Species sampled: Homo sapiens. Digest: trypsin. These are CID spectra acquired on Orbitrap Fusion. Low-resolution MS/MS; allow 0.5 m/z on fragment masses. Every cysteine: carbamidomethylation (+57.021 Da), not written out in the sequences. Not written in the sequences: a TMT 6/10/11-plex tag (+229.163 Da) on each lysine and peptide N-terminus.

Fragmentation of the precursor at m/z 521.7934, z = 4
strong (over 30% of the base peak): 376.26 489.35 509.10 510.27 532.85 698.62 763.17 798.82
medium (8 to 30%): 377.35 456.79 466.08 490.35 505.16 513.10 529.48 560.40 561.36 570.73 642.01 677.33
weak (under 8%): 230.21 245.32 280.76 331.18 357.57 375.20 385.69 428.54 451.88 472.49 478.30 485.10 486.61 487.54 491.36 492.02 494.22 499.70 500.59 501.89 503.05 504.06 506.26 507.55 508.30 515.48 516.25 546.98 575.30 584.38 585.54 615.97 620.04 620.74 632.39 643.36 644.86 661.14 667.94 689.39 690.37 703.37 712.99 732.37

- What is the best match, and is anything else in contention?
  SENTAIHHYLEALK
Estimated confidence: high
Could also be: none

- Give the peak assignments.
  376.26,y(1)
489.35,y(2)
560.40,y(3)
689.39,y(4)
677.33,y(9)^2+
732.37,b(5)
642.01,b(9)^2+
698.62,b(10)^2+
466.08,b(10)^3+
798.82,b(12)^2+
532.85,b(12)^3+
643.36,b(4)-H2O
509.10,y(11)^3+ or b(11)^3+
763.17,y(11)^2+ or b(11)^2+
377.35,y(1) isotope
490.35,y(2) isotope
690.37,y(4) isotope

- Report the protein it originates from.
  Interferon-induced protein with tetratricopeptide repeats 5 (IFIT5, Q13325), residues 392 to 405.